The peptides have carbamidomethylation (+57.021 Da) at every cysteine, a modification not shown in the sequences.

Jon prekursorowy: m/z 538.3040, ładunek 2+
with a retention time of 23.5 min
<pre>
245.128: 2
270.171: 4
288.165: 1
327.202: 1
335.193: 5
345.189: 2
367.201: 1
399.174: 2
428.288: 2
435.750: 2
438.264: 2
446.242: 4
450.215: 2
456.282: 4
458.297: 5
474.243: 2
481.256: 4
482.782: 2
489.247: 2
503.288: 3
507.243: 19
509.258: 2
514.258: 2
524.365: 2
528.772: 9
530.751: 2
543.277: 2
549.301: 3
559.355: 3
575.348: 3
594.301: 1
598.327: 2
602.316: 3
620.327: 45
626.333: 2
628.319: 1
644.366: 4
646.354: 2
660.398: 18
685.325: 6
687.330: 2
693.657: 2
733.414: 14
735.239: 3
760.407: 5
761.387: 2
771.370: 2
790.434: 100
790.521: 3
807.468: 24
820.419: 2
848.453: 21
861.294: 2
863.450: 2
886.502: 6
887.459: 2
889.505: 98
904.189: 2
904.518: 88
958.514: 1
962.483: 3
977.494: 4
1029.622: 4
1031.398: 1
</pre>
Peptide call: SVVGILGDSTK
Confidence in the match: near certain, 99%
Molecular formula: C46H82N12O17 | Theoretical neutral mass: 1074.5921 Da | Mass error: +1.3 ppm | Bonds covered: 7 of 10 | Observed mass: 1074.593 Da
Fragment matches: 335.193 y3 | 428.288 a5 | 450.215 y4 | 456.282 b5 | 507.243 y5 | 602.316 y6-H2O | 620.327 y6 | 733.414 y7 | 790.434 y8 | 889.505 y9

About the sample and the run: Sample source (organism): Phytophthora nicotianae. Cleaved with trypsin. Acquired on timsTOF Pro.